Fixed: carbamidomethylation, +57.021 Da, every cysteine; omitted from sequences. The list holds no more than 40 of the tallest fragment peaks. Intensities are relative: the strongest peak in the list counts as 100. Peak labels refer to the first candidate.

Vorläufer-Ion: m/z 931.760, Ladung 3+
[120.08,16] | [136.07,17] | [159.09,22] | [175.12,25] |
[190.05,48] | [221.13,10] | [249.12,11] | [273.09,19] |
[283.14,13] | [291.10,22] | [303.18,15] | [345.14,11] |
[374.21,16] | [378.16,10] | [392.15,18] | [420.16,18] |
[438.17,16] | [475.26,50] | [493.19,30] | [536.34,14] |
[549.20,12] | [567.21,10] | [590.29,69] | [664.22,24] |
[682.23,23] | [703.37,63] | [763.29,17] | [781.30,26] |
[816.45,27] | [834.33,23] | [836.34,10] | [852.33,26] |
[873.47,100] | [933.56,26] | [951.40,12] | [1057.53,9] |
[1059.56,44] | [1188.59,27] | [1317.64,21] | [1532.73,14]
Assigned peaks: immonium F 120.08, immonium Y 136.07, immonium W 159.09, y1 175.12, b1 190.05, internal TF-CO 221.13, internal TF 249.12, b2-H2O 273.09, b2 291.10, y2 303.18, internal SQE 345.14, y3 374.21, internal TFE 378.16, b3-H2O 420.16, b3 438.17, y4 475.26, internal TFED 493.19, b4-H2O 549.20, b4 567.21, y5 590.29, b5-H2O 664.22, b5 682.23, y6 703.37, b6-H2O 763.29, b6 781.30, y7 816.45, b7-H2O 834.33, b7 852.33, y8 873.47, b8 951.40, y9 1059.56, y10 1188.59, y11 1317.64, y13 1532.73
Peptide: [Acetyl]-M[Oxidation]TFEDVAVYFSQEEWGLLDTAQR
Certainty: confident
Modified residues: acetylation on the N-terminus and oxidation on M1 | Formula: C125H181N29O42S | Calculated monoisotopic mass: 2792.2640 Da | Share of listed intensity explained: 91% | Backbone bonds with an ion: 20 of 22

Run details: The sample originates from Homo sapiens. The digestion used trypsin. Fragmentation type: HCD.